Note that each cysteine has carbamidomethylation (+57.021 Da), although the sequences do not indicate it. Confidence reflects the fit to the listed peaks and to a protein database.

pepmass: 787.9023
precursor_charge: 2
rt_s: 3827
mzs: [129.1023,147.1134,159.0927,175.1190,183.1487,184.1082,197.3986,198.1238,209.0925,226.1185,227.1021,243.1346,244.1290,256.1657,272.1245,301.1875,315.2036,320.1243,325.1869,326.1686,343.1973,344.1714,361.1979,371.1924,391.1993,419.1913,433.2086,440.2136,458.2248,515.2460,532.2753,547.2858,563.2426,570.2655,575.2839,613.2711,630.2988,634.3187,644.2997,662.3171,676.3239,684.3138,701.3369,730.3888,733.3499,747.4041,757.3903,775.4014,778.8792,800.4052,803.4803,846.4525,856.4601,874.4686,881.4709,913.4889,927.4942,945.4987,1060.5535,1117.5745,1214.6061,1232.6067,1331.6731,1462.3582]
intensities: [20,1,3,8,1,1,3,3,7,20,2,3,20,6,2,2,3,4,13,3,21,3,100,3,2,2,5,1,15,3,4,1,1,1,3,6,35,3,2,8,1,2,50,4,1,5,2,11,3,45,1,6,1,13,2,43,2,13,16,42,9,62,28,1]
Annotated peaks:
159.09	immonium W
175.12	y1
226.12	b2-18
227.10	b2-17
244.13	b2
272.12	VN[Deamidated]G internal
315.20	a3
320.12	N[Deamidated]GF internal
325.19	b3-18
326.17	b3-17
343.20	b3
344.17	y2-17
361.20	y2
419.19	VN[Deamidated]GF internal
433.21	N[Deamidated]GFL internal
440.21	b4-18
458.22	b4
515.25	b5
613.27	y5-17
630.30	y5
634.32	a6
644.30	b6-18
662.32	b6
684.31	y6-17
701.34	y6
730.39	y13^2+
747.40	a7
757.39	b7-18
775.40	b7
800.41	y7
856.46	b8-18
874.47	b8
913.49	y8
927.49	b9-18
945.50	b9
1060.55	y9
1117.57	y10
1214.61	b12
1232.61	y11
1331.67	y12
Top hit: DKVN[Deamidated]GFLVAPGDWR (0.99)
Mods: deamidation on N4
Mass error: +0.7 ppm
Backbone bonds with an ion: 11 of 13
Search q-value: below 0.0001
Measured neutral mass: 1573.790 Da

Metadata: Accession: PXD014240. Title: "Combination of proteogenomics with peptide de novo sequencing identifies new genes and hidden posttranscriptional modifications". The sample originates from Sordaria macrospora. Conditions of this sample: strain: R19027 (wild type); genotype: wild type; genome: PRJNA391581; material: mycelium; time: 7 days; medium: BMM liquid medium; method: trypsin digestion, pH 8. The protease used was trypsin.